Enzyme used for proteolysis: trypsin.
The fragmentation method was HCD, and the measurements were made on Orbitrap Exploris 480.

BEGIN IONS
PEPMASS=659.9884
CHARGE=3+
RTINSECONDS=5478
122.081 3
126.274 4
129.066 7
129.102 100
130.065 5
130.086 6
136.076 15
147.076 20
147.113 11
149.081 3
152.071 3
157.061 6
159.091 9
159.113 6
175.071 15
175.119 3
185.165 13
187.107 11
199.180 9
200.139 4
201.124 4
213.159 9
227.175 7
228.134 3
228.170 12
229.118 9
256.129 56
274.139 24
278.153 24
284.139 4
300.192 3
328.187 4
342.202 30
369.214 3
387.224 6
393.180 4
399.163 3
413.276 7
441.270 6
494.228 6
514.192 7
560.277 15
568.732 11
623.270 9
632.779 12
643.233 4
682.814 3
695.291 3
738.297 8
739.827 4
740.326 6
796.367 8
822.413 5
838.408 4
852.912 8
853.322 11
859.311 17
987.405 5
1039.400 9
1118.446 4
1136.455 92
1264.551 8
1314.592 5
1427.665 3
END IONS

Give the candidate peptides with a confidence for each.
  SSVLLDVKPWDDETDMK | 99%

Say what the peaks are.
129.102 y(1)-H2O, 130.086 y(1)-NH3, 147.076 a(2), 147.113 y(1), 157.061 b(2)-H2O, 159.091 immonium W, 159.113 SV-CO internal, 175.071 b(2), 185.165 VL-CO internal, 187.107 SV internal, 199.180 LL-CO internal, 201.124 LD-CO internal, 213.159 VL internal, 227.175 LL internal, 228.170 VK internal, 229.118 LD internal, 256.129 b(3)-H2O, 274.139 b(3), 278.153 y(2), 284.139 PW internal, 300.192 SVL internal, 328.187 LDV internal, 342.202 LLD internal, 369.214 b(4)-H2O, 387.224 b(4), 393.180 y(3), 399.163 PWD internal, 413.276 SVLL internal, 441.270 VLLD internal, 494.228 y(4), 514.192 PWDD internal, 568.732 y(9)++, 623.270 y(5), 632.779 y(10)++, 643.233 PWDDE internal, 738.297 y(6), 739.827 y(12)++, 740.326 y(12)++ 13C, 796.367 y(13)++, 852.912 y(14)++, 853.322 y(7), 1039.400 y(8), 1118.446 y(9)-H2O, 1136.455 y(9), 1264.551 y(10)